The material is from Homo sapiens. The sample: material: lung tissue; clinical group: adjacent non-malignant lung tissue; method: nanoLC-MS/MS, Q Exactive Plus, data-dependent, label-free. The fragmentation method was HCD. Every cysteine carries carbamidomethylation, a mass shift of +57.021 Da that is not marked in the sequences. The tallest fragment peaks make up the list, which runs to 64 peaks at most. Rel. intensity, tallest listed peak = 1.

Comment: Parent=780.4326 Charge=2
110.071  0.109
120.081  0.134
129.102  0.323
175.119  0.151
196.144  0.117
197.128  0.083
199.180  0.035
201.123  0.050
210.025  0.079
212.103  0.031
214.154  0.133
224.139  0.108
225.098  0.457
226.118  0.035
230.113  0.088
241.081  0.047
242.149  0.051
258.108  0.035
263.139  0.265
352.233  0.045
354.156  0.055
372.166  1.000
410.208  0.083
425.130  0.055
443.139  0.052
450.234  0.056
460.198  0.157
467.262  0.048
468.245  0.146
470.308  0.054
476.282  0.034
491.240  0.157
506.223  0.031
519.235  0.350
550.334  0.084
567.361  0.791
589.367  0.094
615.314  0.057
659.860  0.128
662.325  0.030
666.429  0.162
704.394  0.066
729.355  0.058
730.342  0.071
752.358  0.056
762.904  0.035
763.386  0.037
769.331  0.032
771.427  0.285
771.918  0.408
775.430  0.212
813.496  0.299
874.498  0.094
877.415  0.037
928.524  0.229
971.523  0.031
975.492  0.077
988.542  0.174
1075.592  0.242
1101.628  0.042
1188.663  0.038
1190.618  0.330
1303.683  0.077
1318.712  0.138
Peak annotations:
120.081,immonium F
175.119,y1
197.128,int. VP
214.154,a2
224.139,b2-H2O
242.149,b2
352.233,b3-H2O
467.262,b4-H2O
468.245,b4-NH3
470.308,y4
506.223,int. KDFD
550.334,y5-NH3
567.361,y5
615.314,b5-NH3
659.860,y11++
666.429,y6
729.355,b6-H2O
730.342,b6-NH3
771.427,parent-H2O++
771.918,parent-NH3++
813.496,y7
877.415,b7-NH3
928.524,y8
975.492,b8-H2O
1075.592,y9
1190.618,y10
1318.712,y11
Assignment: QLKDFDFVPPVVR - 99%
Precursor error: -0.1 ppm
Explained intensity: 48%
Bonds covered: 9 of 12
Protein: Complement C3 (C3, P01024)
Position in protein: 1242-1254
Organism: Homo sapiens
Observed mass: 1558.851 Da
Stretches of unproven order: Q1-L2, P10-V12